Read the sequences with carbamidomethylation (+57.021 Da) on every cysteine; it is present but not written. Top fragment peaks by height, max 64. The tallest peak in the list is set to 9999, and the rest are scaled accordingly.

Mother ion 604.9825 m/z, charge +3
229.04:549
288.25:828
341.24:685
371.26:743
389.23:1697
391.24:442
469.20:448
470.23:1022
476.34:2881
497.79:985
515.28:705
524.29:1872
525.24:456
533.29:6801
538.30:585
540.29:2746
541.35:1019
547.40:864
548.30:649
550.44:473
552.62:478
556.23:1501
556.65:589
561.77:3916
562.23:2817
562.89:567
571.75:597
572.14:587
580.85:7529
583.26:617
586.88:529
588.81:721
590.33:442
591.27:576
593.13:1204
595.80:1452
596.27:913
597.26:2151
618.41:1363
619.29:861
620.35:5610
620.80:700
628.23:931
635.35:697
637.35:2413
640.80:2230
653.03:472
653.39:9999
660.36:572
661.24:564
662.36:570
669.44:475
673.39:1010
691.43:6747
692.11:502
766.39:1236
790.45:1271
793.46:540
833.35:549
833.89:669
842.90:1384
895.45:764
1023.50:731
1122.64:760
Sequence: GAPQDAIIEQVASGSTLR (near certain, 99%)
Modified residues: none
Formula: C76H129N23O28
Precursor mass error: -6.7 ppm
Matched intensity: 69%
Bonds covered: 13 of 17
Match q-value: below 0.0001
Taxon: Prymnesium parvum
Residues the ladder does not order: G1-A2, P3-D5, L17-R18
Assignments:
ion	m/z
b7	653.39
y11^2	580.85
y5	533.29
y7	691.43
y6	620.35
b11^2	561.77
y4	476.34
b6	540.29
y12^2	637.35
b13^2	640.80
b12^2	597.26
y10^2	524.29
y3	389.23
y16^2	842.90
y8	790.45
b8	766.39
b6 13C	541.35
y2	288.25
b9	895.45
b11	1122.64
y3-H2O	371.26
b10	1023.50
b7-H2O	635.35
b14-H2O^2	660.36
b14^2	669.44
b5	469.20

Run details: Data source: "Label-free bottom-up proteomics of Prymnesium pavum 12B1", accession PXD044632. The sample originates from Prymnesium parvum. Conditions of this sample: strain: 12B1; material: lyophilized cell pellet; extract: tryptic peptides (urea/SDS lysate). Protease: trypsin. Acquisition: CID on Orbitrap Fusion. The fragment scans are low resolution (about ±0.5 m/z).